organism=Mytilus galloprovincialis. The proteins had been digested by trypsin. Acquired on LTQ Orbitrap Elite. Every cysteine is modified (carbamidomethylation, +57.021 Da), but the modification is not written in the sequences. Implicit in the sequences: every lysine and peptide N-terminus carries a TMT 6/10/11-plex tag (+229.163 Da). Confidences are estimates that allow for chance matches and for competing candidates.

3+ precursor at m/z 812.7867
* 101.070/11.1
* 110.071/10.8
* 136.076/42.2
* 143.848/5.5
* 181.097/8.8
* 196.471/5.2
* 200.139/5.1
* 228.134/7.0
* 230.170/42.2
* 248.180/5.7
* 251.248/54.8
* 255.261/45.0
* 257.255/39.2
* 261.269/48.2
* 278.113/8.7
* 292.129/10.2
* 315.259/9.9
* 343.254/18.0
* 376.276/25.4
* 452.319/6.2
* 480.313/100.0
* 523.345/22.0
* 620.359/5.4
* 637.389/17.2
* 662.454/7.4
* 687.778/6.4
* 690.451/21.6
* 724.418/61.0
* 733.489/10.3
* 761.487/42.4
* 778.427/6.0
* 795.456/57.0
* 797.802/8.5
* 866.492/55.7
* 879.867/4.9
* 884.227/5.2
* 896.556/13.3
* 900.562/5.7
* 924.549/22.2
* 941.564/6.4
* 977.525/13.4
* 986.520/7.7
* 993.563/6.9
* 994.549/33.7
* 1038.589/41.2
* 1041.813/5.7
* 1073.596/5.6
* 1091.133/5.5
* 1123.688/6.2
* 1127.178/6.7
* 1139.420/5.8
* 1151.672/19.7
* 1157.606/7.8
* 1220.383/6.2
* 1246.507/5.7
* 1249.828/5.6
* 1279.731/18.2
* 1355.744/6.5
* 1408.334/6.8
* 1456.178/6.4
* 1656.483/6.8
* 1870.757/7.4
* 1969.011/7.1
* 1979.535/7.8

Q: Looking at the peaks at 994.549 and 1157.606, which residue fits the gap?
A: The gap equals 163.057 and corresponds to tyrosine (Y), which has a residue mass of 163.063.

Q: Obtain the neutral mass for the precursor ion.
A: Taking the proton mass 1.00728 off the m/z and then multiplying by 3 gives 2435.338 Da.

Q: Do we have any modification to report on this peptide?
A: Nope.

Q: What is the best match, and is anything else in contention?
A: IHPLAYNLQYQAASNFK (secure, 99%)

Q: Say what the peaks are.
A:
101.070,immonium Q
110.071,immonium H
136.076,immonium Y
200.139,NL-CO internal
228.134,NL internal
230.170,cleaved tag
278.113,YN internal
292.129,QY internal
315.259,a1
343.254,b1
376.276,y1
452.319,a2
480.313,b2
523.345,y2
620.359,y3-NH3
637.389,y3
662.454,a4
690.451,b4
724.418,y4
733.489,a5
761.487,b5
778.427,y5-NH3
795.456,y5
866.492,y6
896.556,a6
924.549,b6
977.525,y7-NH3
994.549,y7
1038.589,b7
1123.688,a8
1151.672,b8
1157.606,y8
1279.731,b9

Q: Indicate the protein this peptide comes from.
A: Casein kinase II subunit beta (MGAL_10B055094, A0A8B6CCL6), residues 192 to 208; it is shared, with other genes numbering 1.

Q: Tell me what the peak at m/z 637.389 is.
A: m/z: 637.389 | Ion: y3 | Description: the last 3 residues (NFK), charge 1+

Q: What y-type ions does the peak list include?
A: y1, y2, y3, y4, y5, y6, y7 and y8.